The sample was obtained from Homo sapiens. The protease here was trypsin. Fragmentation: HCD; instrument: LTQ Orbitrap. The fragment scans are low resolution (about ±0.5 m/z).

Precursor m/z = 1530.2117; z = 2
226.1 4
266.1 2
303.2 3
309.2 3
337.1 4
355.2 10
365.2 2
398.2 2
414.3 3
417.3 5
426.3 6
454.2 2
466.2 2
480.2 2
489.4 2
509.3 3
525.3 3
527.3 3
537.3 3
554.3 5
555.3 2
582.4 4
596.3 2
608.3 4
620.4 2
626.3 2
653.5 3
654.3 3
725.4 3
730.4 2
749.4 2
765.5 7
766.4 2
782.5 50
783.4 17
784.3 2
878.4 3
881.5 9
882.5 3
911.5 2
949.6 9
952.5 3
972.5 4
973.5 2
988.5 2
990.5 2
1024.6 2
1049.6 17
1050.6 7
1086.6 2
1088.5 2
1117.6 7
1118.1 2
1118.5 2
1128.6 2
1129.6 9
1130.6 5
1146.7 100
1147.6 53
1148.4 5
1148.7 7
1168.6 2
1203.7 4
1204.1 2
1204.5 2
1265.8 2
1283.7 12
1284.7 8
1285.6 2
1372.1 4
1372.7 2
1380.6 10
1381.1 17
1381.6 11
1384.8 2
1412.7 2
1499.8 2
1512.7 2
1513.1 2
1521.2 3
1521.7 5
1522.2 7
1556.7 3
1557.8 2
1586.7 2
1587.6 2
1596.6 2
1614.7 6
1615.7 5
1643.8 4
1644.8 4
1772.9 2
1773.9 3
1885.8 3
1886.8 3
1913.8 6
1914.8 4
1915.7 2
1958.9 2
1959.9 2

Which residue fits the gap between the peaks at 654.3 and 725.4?
A residue mass of 71.0, that of alanine (A), matches the observed gap of 71.1.

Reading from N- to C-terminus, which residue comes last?
Arginine, symbol R.

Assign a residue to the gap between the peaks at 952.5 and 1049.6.
The gap equals 97.1 and corresponds to proline (P), which has a residue mass of 97.1.

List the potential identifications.
* VAEPGAEATSSTGEESGSEHPPAVPMHNKR, probability 0.99

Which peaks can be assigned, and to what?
[(303.2, "y2"), (417.3, "y3"), (554.3, "y4"), (782.5, "y6"), (881.5, "y7"), (952.5, "y8"), (1049.6, "y9"), (1146.7, "y10"), (1283.7, "y11"), (1412.7, "y12"), (1499.8, "y13"), (1556.7, "y14"), (1643.8, "y15"), (1958.9, "y18"), (1117.6, "y21++"), (1203.7, "y23++"), (1380.6, "y27++"), (454.2, "b5"), (525.3, "b6"), (654.3, "b7"), (725.4, "b8"), (1913.8, "b20"), (537.3, "y4-NH3"), (765.5, "y6-NH3"), (1128.6, "y10-H2O"), (1129.6, "y10-NH3"), (426.3, "a5"), (626.3, "a7"), (972.5, "a11"), (1885.8, "a20"), (1521.2, "prec-H2O++"), (555.3, "y4 isotope"), (766.4, "y6-NH3 isotope"), (783.4, "y6 isotope"), (882.5, "y7 isotope"), (1050.6, "y9 isotope"), (1147.6, "y10 isotope"), (1284.7, "y11 isotope"), (1557.8, "y14 isotope"), (1644.8, "y15 isotope"), (1914.8, "b20 isotope"), (1959.9, "y18 isotope")]

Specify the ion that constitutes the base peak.
m/z 1146.7 is due to y10, that is, the last 10 residues (PPAVPMHNKR), charge 1+.

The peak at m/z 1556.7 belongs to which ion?
m/z 1556.7: y14, the last 14 residues (GSEHPPAVPMHNKR), charge 1+.

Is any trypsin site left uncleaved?
n = 1; after K29.